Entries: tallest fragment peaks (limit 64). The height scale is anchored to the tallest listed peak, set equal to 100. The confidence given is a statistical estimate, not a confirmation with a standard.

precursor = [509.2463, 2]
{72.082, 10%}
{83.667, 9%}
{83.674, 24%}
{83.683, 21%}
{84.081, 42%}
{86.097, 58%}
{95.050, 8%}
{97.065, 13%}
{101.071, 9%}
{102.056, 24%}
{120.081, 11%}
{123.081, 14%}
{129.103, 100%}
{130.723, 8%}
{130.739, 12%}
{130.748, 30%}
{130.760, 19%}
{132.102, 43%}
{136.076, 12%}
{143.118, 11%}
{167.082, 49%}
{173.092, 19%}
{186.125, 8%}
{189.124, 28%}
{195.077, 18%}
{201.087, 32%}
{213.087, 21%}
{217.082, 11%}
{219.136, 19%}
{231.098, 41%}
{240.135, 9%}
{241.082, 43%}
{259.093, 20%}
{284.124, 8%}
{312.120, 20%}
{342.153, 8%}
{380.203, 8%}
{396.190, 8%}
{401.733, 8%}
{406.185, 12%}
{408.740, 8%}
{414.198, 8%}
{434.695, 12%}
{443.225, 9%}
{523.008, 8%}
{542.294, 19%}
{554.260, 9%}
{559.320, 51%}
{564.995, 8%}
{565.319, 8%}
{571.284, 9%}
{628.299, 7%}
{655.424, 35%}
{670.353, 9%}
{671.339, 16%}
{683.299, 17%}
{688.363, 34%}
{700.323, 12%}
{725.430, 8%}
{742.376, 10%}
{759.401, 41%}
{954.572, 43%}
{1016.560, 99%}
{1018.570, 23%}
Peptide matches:
- EEAEKNQGL [99%]
Molecular formula: C41H68N12O18 | Precursor error: +0.6 ppm | Intensity explained: 42% | From protein: Pre-mRNA-processing factor 17 (CDC40, O60508) | Residues: 157-165 | Taxon: Homo sapiens | Observed mass: 1016.478 Da
Identified fragments:
  84.081 imm K-NH3
  86.097 imm L/I
  101.071 imm Q
  102.056 a1
  132.102 y1
  189.124 y2
  231.098 a2
  241.082 b2-H2O
  259.093 b2
  312.120 b3-H2O
  342.153 b6-H2O²⁺
  380.203 y7²⁺
  406.185 b7-H2O²⁺
  414.198 y4-NH3
  434.695 b8-H2O²⁺
  443.225 internal-AEKN
  542.294 y5-NH3
  559.320 y5
  670.353 y6-H2O
  671.339 y6-NH3
  683.299 b6-H2O
  688.363 y6
  742.376 y7-NH3
  759.401 y7

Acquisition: The analysed material came from Homo sapiens. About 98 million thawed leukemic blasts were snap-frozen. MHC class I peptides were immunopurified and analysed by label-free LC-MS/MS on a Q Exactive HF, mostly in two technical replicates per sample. No protease was used to prepare these peptides. Measured on Q Exactive HF.